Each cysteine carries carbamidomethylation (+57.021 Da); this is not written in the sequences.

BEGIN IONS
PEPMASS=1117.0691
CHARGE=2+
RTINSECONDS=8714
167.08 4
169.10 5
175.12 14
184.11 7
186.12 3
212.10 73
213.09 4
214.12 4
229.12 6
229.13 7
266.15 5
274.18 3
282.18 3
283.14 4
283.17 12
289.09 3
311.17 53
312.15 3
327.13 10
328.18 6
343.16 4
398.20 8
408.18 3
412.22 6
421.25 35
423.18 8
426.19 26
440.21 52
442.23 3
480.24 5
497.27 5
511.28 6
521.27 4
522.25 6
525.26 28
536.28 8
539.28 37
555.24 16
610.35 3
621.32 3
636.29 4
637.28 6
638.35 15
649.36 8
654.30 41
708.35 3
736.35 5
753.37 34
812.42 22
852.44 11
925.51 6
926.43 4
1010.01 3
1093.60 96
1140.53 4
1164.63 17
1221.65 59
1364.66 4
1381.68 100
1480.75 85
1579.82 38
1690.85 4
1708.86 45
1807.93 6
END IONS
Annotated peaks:
y1	175.12
y2	274.18
y3	421.25
y4	536.28
y5	649.36
y6	812.42
y7	925.51
y9	1093.60
y10	1164.63
y11	1221.65
y12	1381.68
y13	1480.75
y14	1579.82
y15	1708.86
y16	1807.93
y18^2	1010.01
b3	312.15
b4	426.19
b5	525.26
b6	654.30
b7	753.37
b8	852.44
b11	1140.53
y12-NH3	1364.66
y15-H2O	1690.85
b4-H2O	408.18
b6-H2O	636.29
b6-NH3	637.28
b7-NH3	736.35
a4	398.20
a5	497.27
int AP	169.10
int PN-CO	184.11
int NV-CO	186.12
int PN	212.10
int DP	213.09
int NV	214.12
int VE	229.12
int PAI	282.18
int CGA	289.09
int PNV	311.17
int DPN	327.13
int VEV	328.18
int NVE	343.16
int PNVE	440.21
int NVEV	442.23
int PNVEV	539.28
int PNVEVV	638.35
Candidates:
1) VDPNVEVVCGAPAIYLDFVR | 99%
Elemental formula: C101H157N25O30S
Precursor error: -0.6 ppm
Share of listed intensity explained: 91%
Backbone bonds with an ion: 17 of 19
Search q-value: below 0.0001
Organism: Sparus aurata
Order not fixed by the main ion series: V1-D2, P12-A13

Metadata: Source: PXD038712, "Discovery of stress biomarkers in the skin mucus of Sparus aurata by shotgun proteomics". Sample organism: Sparus aurata. Sample details: material: skin mucus; treatment: hypoxia. Enzymatic digestion was performed using trypsin. Recorded on Q Exactive.